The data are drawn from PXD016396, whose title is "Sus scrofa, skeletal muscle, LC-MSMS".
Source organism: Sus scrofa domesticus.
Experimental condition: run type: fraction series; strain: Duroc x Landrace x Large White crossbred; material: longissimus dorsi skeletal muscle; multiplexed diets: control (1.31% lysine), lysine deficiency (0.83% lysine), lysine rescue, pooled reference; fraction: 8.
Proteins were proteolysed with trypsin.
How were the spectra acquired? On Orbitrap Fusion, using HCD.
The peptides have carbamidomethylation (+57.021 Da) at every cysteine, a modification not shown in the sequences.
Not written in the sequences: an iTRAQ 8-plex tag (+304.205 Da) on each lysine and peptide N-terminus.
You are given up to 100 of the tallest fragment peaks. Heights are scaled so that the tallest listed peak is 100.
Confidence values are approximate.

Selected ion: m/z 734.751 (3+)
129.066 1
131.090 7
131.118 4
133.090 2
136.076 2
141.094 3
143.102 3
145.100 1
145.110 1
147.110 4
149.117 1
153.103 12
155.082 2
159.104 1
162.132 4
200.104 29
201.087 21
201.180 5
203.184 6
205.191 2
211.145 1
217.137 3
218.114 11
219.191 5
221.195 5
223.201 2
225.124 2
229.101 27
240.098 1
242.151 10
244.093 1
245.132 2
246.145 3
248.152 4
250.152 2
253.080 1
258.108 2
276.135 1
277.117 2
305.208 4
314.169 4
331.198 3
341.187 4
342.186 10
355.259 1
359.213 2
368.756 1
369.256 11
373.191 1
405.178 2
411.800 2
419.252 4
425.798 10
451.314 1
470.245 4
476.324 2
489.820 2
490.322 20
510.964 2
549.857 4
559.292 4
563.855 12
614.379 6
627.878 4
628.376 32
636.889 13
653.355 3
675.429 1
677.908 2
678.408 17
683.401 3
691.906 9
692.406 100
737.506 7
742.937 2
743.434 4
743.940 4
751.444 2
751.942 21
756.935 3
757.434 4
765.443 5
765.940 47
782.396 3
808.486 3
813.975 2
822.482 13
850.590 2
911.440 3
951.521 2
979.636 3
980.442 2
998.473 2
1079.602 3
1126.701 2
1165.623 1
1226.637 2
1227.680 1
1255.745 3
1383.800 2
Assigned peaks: 218.114: y2 +QA; 331.198: y3 +L; 559.292: y5 +PM; 737.506: b1 +K; 369.256: b1++; 850.590: b2 +I; 425.798: b2++; 979.636: b3 +E; 490.322: b3++; 1126.701: b4 +F; 563.855: b4++; 1255.745: b5 +E; 628.376: b5++; 1383.800: b6 +Q; 692.406: b6++; 765.940: b7++ +F; 822.482: b8++ +L; 200.104: y2-H2O; 201.087: y2-NH3; 314.169: y3-NH3; 683.401: b6-H2O++; 756.935: b7-H2O++; 757.434: b7-NH3++; 813.975: b8-NH3++; 211.145: internal LP; 217.137: internal ML-CO; 229.101: internal PM; 240.098: internal EQ-H2O; 242.151: internal LQ; 245.132: internal ML; 258.108: internal EQ; 276.135: internal QF; 277.117: internal EF; 342.186: internal LPM; 373.191: internal MLQ; 405.178: internal FEQ
Top hit: KIEFEQFLPMLQA
Match probability: 99%
Formula: C89[13C]14H164N22[15N]2O26S | Calculated monoisotopic mass: 2201.2380 Da | Matched intensity: 63% | Bonds covered: 10 of 12 | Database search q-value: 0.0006 | Peptide ends: one end was not made by the enzyme | Order not fixed by the main ion series: P9-M10, Q12-A13